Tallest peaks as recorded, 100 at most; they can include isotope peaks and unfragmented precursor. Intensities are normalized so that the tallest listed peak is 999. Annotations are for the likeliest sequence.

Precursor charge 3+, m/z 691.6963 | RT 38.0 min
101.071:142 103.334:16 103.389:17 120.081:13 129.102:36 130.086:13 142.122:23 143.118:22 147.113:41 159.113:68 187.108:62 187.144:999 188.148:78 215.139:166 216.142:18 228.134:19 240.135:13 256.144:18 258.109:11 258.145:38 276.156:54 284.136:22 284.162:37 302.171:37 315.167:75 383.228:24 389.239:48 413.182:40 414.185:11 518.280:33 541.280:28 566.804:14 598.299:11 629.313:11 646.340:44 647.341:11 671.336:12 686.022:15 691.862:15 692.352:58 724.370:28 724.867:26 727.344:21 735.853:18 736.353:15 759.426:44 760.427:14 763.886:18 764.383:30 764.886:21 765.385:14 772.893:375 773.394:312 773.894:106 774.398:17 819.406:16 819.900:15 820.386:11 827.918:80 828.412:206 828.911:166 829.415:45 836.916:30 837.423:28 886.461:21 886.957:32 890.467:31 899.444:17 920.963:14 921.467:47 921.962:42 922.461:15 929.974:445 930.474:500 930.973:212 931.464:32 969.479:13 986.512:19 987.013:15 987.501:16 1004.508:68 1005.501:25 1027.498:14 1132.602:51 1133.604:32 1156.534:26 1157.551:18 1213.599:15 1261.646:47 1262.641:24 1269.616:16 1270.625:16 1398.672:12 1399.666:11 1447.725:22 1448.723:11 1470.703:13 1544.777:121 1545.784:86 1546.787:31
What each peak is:
m/z 187.144: a2
m/z 930.474: y15++ 13C
m/z 929.974: y15++
m/z 772.893: y12++
m/z 773.394: y12++ 13C
m/z 930.973: y15++ 13C2
m/z 828.412: y13-NH3++
m/z 215.139: b2
m/z 828.911: y13-NH3++ 13C
m/z 101.071: imm. Q
m/z 1544.777: y12
m/z 773.894: y12++ 13C2
m/z 1545.784: y12 13C
m/z 827.918: y13-H2O++
m/z 188.148: a2 13C
m/z 315.167: int SVQ
m/z 159.113: int SV-CO
m/z 1004.508: y8
m/z 187.108: int SV
m/z 276.156: y2
m/z 1132.602: y9
m/z 389.239: y3
m/z 1261.646: y10
m/z 921.467: y15-NH3++
m/z 829.415: y13-NH3++ 13C2
m/z 646.340: y5
m/z 759.426: y6
m/z 921.962: y15-NH3++ 13C
m/z 147.113: y1
m/z 413.182: int PWE
m/z 258.145: y2-H2O
m/z 302.171: b3
m/z 284.162: b3-H2O
m/z 129.102: y1-H2O
m/z 518.280: y4
m/z 1133.604: y9 13C
m/z 886.957: y14++ 13C
m/z 890.467: y7
m/z 1546.787: y12 13C2
m/z 764.383: y12-NH3++
m/z 836.916: y13++
m/z 724.370: y11++
m/z 837.423: y13++ 13C
m/z 541.280: int PWEK
m/z 724.867: y11++ 13C
m/z 383.228: b4-H2O
m/z 1262.641: y10 13C
m/z 1447.725: y11
m/z 886.461: y14++
m/z 764.886: y12-NH3++ 13C
m/z 986.512: y16++
m/z 228.134: int VQ
m/z 763.886: y12-H2O++
m/z 216.142: b2 13C
m/z 774.398: y12++ 13C3
m/z 922.461: y15-NH3++ 13C2
m/z 987.013: y16++ 13C
m/z 686.022: prec-NH3+++
m/z 920.963: y15-H2O++
m/z 566.804: y9++
m/z 765.385: y12-NH3++ 13C2
m/z 760.427: y6 13C
m/z 130.086: y1-NH3
m/z 647.341: y5 13C
m/z 258.109: int QE
m/z 414.185: int PWE 13C
m/z 629.313: y5-NH3
m/z 1448.723: y11 13C
Putative IDs:
* TISVQPWEKNMLQEIEK | confident
Modifications: none; Monoisotopic mass: 2072.0612 Da; Mass error: +2.8 ppm; Explained intensity: 91%; Bonds covered: 16 of 16; From protein: Ribosome-recycling factor (frr, F0RC25); Location: 67-83; Observed mass: 2072.067 Da; Stretches of unproven order: none

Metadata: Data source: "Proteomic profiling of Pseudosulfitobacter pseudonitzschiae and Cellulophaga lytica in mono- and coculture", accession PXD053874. Species listed for the study: Cellulophaga lytica and Pseudosulfitobacter pseudonitzschiae. Sample details: material: cells from agar colonies; medium: RMAR agar (1.2% agar). Digestion enzyme: trypsin. For these measurements the instrument was Orbitrap Exploris 480 and fragmentation was done by HCD.